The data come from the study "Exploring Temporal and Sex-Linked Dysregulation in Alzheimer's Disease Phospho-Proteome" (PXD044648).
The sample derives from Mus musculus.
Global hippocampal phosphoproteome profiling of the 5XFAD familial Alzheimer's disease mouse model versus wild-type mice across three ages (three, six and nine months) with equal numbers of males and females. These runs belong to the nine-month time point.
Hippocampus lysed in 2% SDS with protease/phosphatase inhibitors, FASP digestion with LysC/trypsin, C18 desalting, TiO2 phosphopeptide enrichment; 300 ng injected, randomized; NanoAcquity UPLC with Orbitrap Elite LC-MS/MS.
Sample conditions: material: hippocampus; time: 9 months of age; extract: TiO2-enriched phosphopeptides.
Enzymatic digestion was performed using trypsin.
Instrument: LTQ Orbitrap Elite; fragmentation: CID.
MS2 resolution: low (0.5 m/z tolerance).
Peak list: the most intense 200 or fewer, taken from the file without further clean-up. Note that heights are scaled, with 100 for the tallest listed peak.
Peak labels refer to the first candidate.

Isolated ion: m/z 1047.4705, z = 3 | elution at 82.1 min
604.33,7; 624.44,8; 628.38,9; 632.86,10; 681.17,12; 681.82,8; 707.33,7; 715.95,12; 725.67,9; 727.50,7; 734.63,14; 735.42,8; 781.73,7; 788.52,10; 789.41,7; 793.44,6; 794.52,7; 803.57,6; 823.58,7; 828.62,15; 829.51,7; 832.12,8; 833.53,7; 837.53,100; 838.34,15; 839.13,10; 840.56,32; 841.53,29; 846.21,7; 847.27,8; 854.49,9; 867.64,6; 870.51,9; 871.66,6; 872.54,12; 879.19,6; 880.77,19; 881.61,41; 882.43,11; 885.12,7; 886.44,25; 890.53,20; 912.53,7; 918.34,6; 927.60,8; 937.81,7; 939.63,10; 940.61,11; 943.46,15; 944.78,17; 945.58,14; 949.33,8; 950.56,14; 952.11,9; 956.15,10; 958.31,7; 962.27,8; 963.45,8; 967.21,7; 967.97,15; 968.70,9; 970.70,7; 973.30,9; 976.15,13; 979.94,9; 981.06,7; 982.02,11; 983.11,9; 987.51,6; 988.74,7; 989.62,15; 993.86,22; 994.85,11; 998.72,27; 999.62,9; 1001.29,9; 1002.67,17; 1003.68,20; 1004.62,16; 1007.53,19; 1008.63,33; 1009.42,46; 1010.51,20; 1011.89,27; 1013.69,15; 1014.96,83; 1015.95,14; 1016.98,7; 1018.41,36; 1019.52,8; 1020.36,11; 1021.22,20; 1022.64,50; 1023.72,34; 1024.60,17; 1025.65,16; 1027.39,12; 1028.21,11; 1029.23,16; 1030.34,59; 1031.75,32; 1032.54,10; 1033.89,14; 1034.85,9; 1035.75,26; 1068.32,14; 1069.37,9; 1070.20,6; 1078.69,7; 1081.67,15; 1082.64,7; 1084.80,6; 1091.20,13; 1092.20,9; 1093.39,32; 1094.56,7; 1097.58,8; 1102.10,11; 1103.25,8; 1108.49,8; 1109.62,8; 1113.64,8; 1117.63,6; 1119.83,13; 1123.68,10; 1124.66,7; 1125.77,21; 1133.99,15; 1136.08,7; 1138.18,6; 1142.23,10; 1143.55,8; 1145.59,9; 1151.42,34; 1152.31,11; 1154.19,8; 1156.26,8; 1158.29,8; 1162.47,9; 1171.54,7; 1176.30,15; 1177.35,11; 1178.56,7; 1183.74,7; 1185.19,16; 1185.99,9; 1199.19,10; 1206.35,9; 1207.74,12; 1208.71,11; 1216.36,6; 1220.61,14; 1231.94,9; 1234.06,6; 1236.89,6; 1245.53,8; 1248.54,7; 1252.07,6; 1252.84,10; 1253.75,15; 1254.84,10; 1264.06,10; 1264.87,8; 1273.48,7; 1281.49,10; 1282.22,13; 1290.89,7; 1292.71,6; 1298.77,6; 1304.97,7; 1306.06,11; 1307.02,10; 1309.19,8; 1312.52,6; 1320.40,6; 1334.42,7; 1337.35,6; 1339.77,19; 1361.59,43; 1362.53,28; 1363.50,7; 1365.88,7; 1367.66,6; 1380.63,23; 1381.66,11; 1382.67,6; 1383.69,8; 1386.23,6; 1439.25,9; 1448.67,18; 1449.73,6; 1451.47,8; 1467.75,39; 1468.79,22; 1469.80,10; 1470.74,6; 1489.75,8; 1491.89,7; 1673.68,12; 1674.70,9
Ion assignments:
727.50	b7
734.63	b14 2+
837.53	y16 2+
840.56	b8
886.44	y8
890.53	b17 2+
943.46	y9
1009.42	y20 2+
1014.96	precursor-H3PO4 3+
1030.34	y10
1123.68	b10
1124.66	b10 iso1
1151.42	y22 2+
1207.74	y23 2+
1361.59	y13
1362.53	y13 iso1
1380.63	b13
1381.66	b13 iso1
1448.67	y14
1467.75	b14
1468.79	b14 iso1
1673.68	y16
1674.70	y16 iso1
Best match: KPSLVSDLPWEGASPQSPSFSGSEDSGS(ph)PK (weak, 55%) / KPSLVSDLPWEGASPQSPSFSGS(ph)EDSGSPK (very weak, 20%) / KPSLVSDLPWEGASPQSPSFSGSEDS(ph)GSPK (very weak, 20%)
These differ only in where the modification sits.
Taxon: Mus musculus
Neutral mass: 3139.390 Da